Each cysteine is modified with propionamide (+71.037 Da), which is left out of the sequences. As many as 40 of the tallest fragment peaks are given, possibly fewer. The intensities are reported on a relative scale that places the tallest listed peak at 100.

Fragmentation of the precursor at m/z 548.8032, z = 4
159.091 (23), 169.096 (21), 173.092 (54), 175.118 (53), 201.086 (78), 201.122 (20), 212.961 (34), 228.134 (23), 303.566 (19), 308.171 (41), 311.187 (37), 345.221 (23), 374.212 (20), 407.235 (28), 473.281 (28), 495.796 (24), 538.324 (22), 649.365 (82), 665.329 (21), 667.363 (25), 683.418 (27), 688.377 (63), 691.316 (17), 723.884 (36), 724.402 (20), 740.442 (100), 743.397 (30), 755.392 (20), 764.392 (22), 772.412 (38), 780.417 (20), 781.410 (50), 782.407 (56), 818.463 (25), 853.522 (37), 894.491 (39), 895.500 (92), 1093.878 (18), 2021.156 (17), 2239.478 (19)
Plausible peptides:
* GIHVE(me)VPAAEANHLGPLQVAR (85%)
* something unlisted (15%)
Modifications: methylation on E5
Monoisotopic mass: 2191.1862 Da
Intensity explained: 55%
Bonds covered: 12 of 20
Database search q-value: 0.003
Identified fragments: 169.10: internal PA, 173.09: internal AE-CO, 175.12: y1, 201.09: internal AE, 228.13: internal QV, 308.17: b3, 345.22: y3, 407.24: b4, 473.28: y4, 495.80: y9(2+), 649.37: b6, 683.42: y6, 688.38: y13(2+), 723.88: y14(2+), 740.44: y7, 755.39: b15(2+), 772.41: y15(2+), 853.52: y8

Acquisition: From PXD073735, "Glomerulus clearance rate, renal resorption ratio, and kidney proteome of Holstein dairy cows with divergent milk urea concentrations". The material is from Bos taurus. The sample: strain: German Holstein; material: kidney cortex and medulla; medium: total mixed ration, 15% crude protein. Proteins were cut into peptides with trypsin. MS used: Q Exactive HF.